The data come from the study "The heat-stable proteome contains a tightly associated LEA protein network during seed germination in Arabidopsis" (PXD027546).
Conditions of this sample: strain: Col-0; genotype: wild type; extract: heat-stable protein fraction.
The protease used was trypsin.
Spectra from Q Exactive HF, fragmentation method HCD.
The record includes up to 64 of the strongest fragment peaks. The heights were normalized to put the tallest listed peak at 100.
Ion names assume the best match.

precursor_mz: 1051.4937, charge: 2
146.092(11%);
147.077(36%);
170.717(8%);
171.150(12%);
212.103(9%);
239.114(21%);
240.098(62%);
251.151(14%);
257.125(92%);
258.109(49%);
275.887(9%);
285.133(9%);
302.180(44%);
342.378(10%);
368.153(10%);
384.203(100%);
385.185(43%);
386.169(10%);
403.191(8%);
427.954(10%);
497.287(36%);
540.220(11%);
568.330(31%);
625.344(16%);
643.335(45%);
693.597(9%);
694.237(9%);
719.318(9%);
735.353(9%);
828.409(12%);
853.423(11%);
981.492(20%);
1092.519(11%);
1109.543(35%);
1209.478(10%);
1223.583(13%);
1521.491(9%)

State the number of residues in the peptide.
Residue count: 20.

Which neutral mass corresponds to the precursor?
Subtract 1.00728 from the m/z and multiply the result by 2: 2100.973 Da.

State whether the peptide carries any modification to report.
None.

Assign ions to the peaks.
y1 (147.077) | y3 (403.191) | b3 (384.203) | b4 (497.287) | b5 (568.330) | b6 (625.344) | b8 (853.423) | b9 (981.492) | b10 (1109.543) | b12 (1223.583) | y2-H2O (257.125) | y2-NH3 (258.109) | y3-H2O (385.185) | y3-NH3 (386.169) | b10-NH3 (1092.519) | internal HL (251.151) | internal FH (285.133)

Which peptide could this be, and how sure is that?
VFHLAGNNQQGGFGGSQQQQ - 99%

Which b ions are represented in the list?
b3, b4, b5, b6, b8, b9, b10 and b12.

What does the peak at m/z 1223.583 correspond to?
The ion at m/z 1223.583 is b12, corresponding to the first 12 residues (VFHLAGNNQQGG), charge 1+.

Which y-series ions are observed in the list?
y1 and y3.

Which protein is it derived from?
12S seed storage protein CRC (CRC, Q96318), residues 244 to 263; the same sequence is also encoded elsewhere (other genes: 2).